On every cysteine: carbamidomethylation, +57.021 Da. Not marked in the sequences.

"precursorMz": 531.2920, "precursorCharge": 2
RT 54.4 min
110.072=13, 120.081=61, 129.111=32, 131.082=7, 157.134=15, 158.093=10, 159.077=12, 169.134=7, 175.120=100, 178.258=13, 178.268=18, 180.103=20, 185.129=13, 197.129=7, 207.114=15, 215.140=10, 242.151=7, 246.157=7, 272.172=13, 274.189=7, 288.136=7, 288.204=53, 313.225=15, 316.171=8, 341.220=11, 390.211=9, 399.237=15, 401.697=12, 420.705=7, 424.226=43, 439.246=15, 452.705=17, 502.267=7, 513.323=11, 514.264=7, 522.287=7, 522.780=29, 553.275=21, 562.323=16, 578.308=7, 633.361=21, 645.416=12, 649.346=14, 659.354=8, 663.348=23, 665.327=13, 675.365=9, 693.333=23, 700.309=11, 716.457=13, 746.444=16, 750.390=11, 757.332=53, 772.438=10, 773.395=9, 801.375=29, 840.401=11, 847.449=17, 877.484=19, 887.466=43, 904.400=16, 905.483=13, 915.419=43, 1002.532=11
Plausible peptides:
1) RLEPYLDR (99%)
Chemical formula: C47H76N14O14
Mass error: +2.7 ppm
Cleavages seen: 5 of 7
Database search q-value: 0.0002
Precursor neutral mass: 1060.569 Da
Order not shown by the fragments: L2-E3, P4-Y5
Fragment matches:
110.072=13 [?], 120.081=61 [?], 129.111=32 [?], 131.082=7 [?], 157.134=15 [?], 158.093=10 [y1-NH3], 159.077=12 [?], 169.134=7 [?], 175.120=100 [y1], 178.258=13 [?], 178.268=18 [?], 180.103=20 [?], 185.129=13 [?], 197.129=7 [?], 207.114=15 [?], 215.140=10 [?], 242.151=7 [?], 246.157=7 [?], 272.172=13 [?], 274.189=7 [?], 288.136=7 [?], 288.204=53 [?], 313.225=15 [?], 316.171=8 [?], 341.220=11 [?], 390.211=9 [?], 399.237=15 [b3], 401.697=12 [?], 420.705=7 [?], 424.226=43 [?], 439.246=15 [?], 452.705=17 [?], 502.267=7 [?], 513.323=11 [?], 514.264=7 [?], 522.287=7 [precursor-H2O^2+], 522.780=29 [precursor-NH3^2+], 553.275=21 [?], 562.323=16 [?], 578.308=7 [?], 633.361=21 [?], 645.416=12 [?], 649.346=14 [?], 659.354=8 [b5], 663.348=23 [y5], 665.327=13 [?], 675.365=9 [?], 693.333=23 [?], 700.309=11 [?], 716.457=13 [?], 746.444=16 [?], 750.390=11 [?], 757.332=53 [?], 772.438=10 [b6], 773.395=9 [?], 801.375=29 [?], 840.401=11 [?], 847.449=17 [?], 877.484=19 [?], 887.466=43 [b7], 904.400=16 [?], 905.483=13 [y7], 915.419=43 [?], 1002.532=11 [?]

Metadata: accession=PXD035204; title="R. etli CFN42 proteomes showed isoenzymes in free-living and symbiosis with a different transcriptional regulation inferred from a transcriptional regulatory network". The sample under study is from Rhizobium etli CFN 42. Conditions of this sample: strain: CFN42; material: bacteroids from root nodules; setting: symbiosis with Phaseolus vulgaris; time: 18 days post-inoculation. The peptides result from digestion with trypsin. MS/MS on LTQ, fragmentation by HCD.